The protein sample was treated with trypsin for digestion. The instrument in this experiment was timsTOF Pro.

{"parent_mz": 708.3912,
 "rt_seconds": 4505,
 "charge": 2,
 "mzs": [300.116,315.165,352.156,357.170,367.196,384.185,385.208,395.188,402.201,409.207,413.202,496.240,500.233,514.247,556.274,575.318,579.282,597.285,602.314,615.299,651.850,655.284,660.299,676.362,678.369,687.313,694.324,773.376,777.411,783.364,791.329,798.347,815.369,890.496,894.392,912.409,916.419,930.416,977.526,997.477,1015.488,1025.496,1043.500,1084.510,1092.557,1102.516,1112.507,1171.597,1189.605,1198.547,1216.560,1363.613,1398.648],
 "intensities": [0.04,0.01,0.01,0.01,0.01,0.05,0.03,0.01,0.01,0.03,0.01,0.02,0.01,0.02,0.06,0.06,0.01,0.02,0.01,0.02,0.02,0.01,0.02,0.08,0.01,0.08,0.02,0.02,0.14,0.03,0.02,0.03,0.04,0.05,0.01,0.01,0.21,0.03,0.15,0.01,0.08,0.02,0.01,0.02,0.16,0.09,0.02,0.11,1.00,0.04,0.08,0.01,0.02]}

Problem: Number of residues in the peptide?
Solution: 12 residues in total.

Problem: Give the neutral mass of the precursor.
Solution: Subtract 1.00728 from the m/z and multiply the result by 2: 1414.768 Da.

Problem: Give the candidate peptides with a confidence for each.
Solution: IIPDSLTTWELK [near certain, 99%]

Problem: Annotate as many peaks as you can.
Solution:
- y4, 575.32
- y5, 676.36
- y6, 777.41
- y7, 890.50
- y8, 977.53
- y9, 1092.56
- y10, 1189.61
- y11(2+), 651.85
- y10-18, 1171.60
- internal PDS, 300.12
- internal IPDS, 413.20
- internal PDSLT, 514.25
- internal PDSLTT, 615.30
Looks chimeric with: SLNSVTQMFFDK, charge 2, m/z 708.85; its peaks: b3 315.17, y3 409.21, y4 556.27, b6 602.31, y5 687.31, y6 815.37, y7 916.42, y8 1015.49, y9 1102.52, y10 1216.56